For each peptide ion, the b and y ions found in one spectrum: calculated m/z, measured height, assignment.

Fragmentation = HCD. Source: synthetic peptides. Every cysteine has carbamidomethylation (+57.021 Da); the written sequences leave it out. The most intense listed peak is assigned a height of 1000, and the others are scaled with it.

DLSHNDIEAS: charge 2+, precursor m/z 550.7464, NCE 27
[106.050 354] = y1
[177.087 587] = y2
[229.118 174] = b2
[398.185 55] = b7 2+
[453.209 55] = b4
[462.707 254] = b8 2+
[498.225 42] = b9 2+
[567.252 71] = b5
[682.279 322] = b6
[795.363 521] = b7
[924.406 1000] = b8
[995.443 163] = b9

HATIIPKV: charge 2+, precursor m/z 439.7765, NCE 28
[118.086 23] = y1
[209.103 447] = b2
[246.181 164] = y2
[268.663 15] = b5 2+
[310.151 162] = b3
[317.190 12] = b6 2+
[343.234 740] = y3
[381.237 35] = b7 2+
[423.235 558] = b4
[456.318 39] = y4
[536.319 1000] = b5
[569.402 11] = y5
[633.372 35] = b6
[670.450 90] = y6
[741.487 71] = y7
[761.467 10] = b7

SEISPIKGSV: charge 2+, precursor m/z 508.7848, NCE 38
[118.086 69] = y1
[205.118 32] = y2
[217.082 1000] = b2
[300.689 210] = y6 2+
[330.166 92] = b3
[344.205 14] = y7 2+
[390.235 750] = y4
[417.198 29] = b4
[503.319 110] = y5
[600.372 485] = y6
[687.404 330] = y7
[800.488 52] = y8
[812.451 15] = b8
[899.483 7] = b9

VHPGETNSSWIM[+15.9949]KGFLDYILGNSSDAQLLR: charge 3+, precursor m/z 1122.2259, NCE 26
[175.119 79] = y1
[237.135 1000] = b2
[288.203 20] = y2
[401.287 28] = y3
[520.251 23] = b5
[600.383 91] = y5
[715.410 27] = y6
[725.388 23] = y13 2+
[802.442 59] = y7
[844.398 24] = b15 2+
[889.474 79] = y8
[900.941 59] = b16 2+
[958.454 86] = b17 2+
[1003.517 144] = y9
[1039.986 68] = b18 2+
[1060.538 486] = y10
[1096.528 104] = b19 2+
[1153.070 116] = b20 2+
[1173.622 328] = y11
[1181.580 106] = b21 2+
[1208.569 67] = b11
[1286.706 110] = y12
[1355.605 34] = b12
[1449.770 78] = y13
[1564.771 259] = y28 2+
[1564.797 259] = y14

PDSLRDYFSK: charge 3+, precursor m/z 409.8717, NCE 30
[147.113 349] = y1
[213.087 90] = b2
[234.145 335] = y2
[300.119 50] = b3
[342.669 148] = b6 2+
[381.213 65] = y3
[408.206 35] = y6 2+
[424.201 140] = b7 2+
[464.748 22] = y7 2+
[497.735 46] = b8 2+
[508.264 522] = y8 2+
[544.277 66] = y4
[565.777 1000] = y9 2+
[684.331 36] = b6
[847.394 123] = b7

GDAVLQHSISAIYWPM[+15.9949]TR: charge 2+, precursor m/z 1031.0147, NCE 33
[175.119 156] = y1
[244.093 775] = b3
[276.167 49] = y2
[343.161 869] = b4
[456.245 1000] = b5
[520.255 819] = y4
[584.304 212] = b6
[706.334 390] = y5
[721.363 627] = b7
[739.366 295] = y12 2+
[808.395 458] = b8
[859.938 121] = y14 2+
[869.397 562] = y6
[921.479 186] = b9
[944.991 116] = y16 2+
[982.482 194] = y7
[1008.511 130] = b10
[1053.519 220] = y8
[1079.548 216] = b11
[1140.551 660] = y9
[1192.632 225] = b12
[1253.635 263] = y10
[1340.667 594] = y11
[1355.695 245] = b13
[1477.726 323] = y12
[1541.775 361] = b14
[1605.784 112] = y13

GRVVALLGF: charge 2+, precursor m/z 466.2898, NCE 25
[166.086 506] = y1
[223.108 743] = y2
[298.698 37] = b6 2+
[336.192 108] = y3
[355.240 35] = b7 2+
[383.750 25] = b8 2+
[412.267 31] = b4
[449.276 8] = y4
[483.304 71] = b5
[596.388 632] = b6
[709.472 1000] = b7
[766.493 547] = b8

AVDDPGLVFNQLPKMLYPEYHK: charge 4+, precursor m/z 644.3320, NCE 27
[147.113 34] = y1
[171.113 206] = b2
[284.172 30] = y2
[286.140 60] = b3
[337.169 122] = y5 2+
[401.167 70] = b4
[447.235 34] = y3
[498.219 90] = b5
[554.289 35] = y13 3+
[555.241 49] = b6
[603.312 28] = y14 3+
[636.334 28] = y15 3+
[653.337 150] = y10 2+
[668.325 174] = b7
[673.330 274] = y5
[709.879 41] = y11 2+
[725.387 1000] = y18 3+
[763.729 81] = y19 3+
[767.393 76] = b8
[773.908 34] = y12 2+
[813.421 41] = b15 2+
[830.929 226] = y13 2+
[836.394 101] = y6
[904.464 484] = y14 2+
[953.998 416] = y15 2+
[1010.540 72] = y16 2+
[1039.051 86] = y17 2+
[1080.518 44] = y8
[1087.577 111] = y18 2+
[1305.666 54] = y10

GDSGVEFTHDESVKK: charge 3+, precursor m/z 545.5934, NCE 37
[147.113 1000] = y1
[173.056 542] = b2
[260.088 183] = b3
[275.208 357] = y2
[421.722 268] = y7 2+
[461.308 119] = y4
[472.246 272] = y8 2+
[545.780 641] = y9 2+
[610.301 406] = y10 2+
[659.836 245] = y11 2+
[688.346 254] = y12 2+
[705.378 338] = y6
[731.862 209] = y13 2+
[842.437 349] = y7
[943.484 319] = y8
[1090.553 143] = y9

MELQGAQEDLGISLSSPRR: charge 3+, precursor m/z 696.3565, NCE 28
[175.119 17] = y1
[261.090 318] = b2
[374.174 94] = b3
[401.730 14] = y7 2+
[486.783 15] = y9 2+
[502.233 34] = b4
[543.325 95] = y10 2+
[559.254 10] = b5
[600.838 44] = y11 2+
[630.292 10] = b6
[665.360 86] = y12 2+
[729.389 163] = y13 2+
[764.908 134] = y14 2+
[793.418 1000] = y15 2+
[802.453 6] = y7
[857.448 366] = y16 2+
[913.990 376] = y17 2+
[978.511 111] = y18 2+
[1085.643 14] = y10

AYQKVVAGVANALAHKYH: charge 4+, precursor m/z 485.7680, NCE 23
[156.077 354] = y1
[235.108 190] = b2
[295.668 45] = b5 2+
[319.140 46] = y2
[342.182 21] = y9 3+
[345.203 96] = b6 2+
[363.166 65] = b3
[375.205 46] = y10 3+
[380.721 65] = b7 2+
[384.711 22] = y6 2+
[394.212 74] = y11 3+
[409.232 65] = b8 2+
[417.891 108] = y12 3+
[420.230 94] = y7 2+
[447.235 40] = y3
[450.914 25] = y13 3+
[458.766 64] = b9 2+
[477.251 447] = y8 2+
[491.261 54] = b4
[494.285 53] = b10 2+
[512.770 963] = y9 2+
[526.635 129] = y15 3+
[551.306 49] = b11 2+
[562.304 212] = y10 2+
[569.321 542] = y16 3+
[584.294 65] = y4
[590.330 325] = b5
[590.815 1000] = y11 2+
[623.676 234] = y17 3+
[626.333 761] = y12 2+
[655.331 81] = y5
[675.867 144] = y13 2+
[689.398 175] = b6
[725.402 66] = y14 2+
[760.435 64] = b7
[768.415 37] = y6
[817.457 159] = b8

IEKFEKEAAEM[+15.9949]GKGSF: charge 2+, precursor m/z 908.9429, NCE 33
[166.086 160] = y1
[243.134 583] = b2
[253.118 67] = y2
[310.140 41] = y3
[371.229 419] = b3
[438.235 524] = y4
[488.261 26] = b8 2+
[495.256 778] = y5
[518.297 1000] = b4
[585.777 45] = y11 2+
[588.301 32] = b10 2+
[642.292 444] = y6
[647.340 649] = b5
[650.298 39] = y12 2+
[661.818 137] = b11 2+
[690.329 97] = b12 2+
[723.832 83] = y13 2+
[754.377 396] = b13 2+
[771.334 193] = y7
[775.435 252] = b6
[782.887 256] = b14 2+
[787.880 526] = y14 2+
[826.403 357] = b15 2+
[842.371 321] = y8
[852.401 211] = y15 2+
[904.477 337] = b7
[913.408 351] = y9
[975.515 353] = b8
[1042.451 328] = y10
[1046.552 347] = b9
[1170.546 385] = y11
[1175.594 362] = b10
[1299.589 286] = y12
[1322.630 139] = b11
[1379.651 53] = b12
[1446.657 288] = y13
[1574.752 56] = y14

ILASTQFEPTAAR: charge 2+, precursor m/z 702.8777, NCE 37
[175.119 175] = y1
[227.175 761] = b2
[246.156 52] = y2
[298.213 135] = b3
[317.193 58] = y3
[385.245 19] = b4
[418.241 34] = y4
[460.235 4] = y8 2+
[486.292 3] = b5
[515.294 1000] = y5
[554.275 2] = y10 2+
[614.351 3] = b6
[644.336 287] = y6
[791.405 531] = y7
[919.463 223] = y8
[1020.511 197] = y9
[1107.543 285] = y10
[1178.580 408] = y11
[1291.664 36] = y12